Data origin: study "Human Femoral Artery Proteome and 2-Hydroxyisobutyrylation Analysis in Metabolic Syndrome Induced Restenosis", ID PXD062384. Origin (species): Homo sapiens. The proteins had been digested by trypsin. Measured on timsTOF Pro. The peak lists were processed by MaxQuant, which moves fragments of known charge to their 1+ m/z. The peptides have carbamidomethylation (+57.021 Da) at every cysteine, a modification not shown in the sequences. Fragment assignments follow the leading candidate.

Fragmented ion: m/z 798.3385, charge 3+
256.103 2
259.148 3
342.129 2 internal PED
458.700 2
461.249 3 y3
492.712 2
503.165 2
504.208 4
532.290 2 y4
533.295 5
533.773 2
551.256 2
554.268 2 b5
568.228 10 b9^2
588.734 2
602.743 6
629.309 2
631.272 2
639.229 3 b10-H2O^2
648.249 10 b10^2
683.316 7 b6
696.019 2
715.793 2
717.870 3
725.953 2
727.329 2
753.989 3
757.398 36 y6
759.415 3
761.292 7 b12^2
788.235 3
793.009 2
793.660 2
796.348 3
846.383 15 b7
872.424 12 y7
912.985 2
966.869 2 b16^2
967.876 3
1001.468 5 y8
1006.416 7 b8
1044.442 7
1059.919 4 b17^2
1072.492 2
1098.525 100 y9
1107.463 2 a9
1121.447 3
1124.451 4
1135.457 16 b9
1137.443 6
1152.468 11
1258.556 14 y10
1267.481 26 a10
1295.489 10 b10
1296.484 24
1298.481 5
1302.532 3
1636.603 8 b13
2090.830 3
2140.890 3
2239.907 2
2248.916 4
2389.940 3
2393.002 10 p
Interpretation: GPVYHEYCECPEDPQAWQK (high)
Mods: only the fixed ones
Monoisotopic mass: 2391.9889 Da
Error: +2.0 ppm
Cleavages seen: 12 of 18
Protein match: Protein O-glucosyltransferase 3 (POGLUT3, Q7Z4H8)
Organism: Homo sapiens
Precursor neutral mass: 2391.994 Da
Residues whose order the peaks leave open: G1-H5, P14-Q15, Q18-K19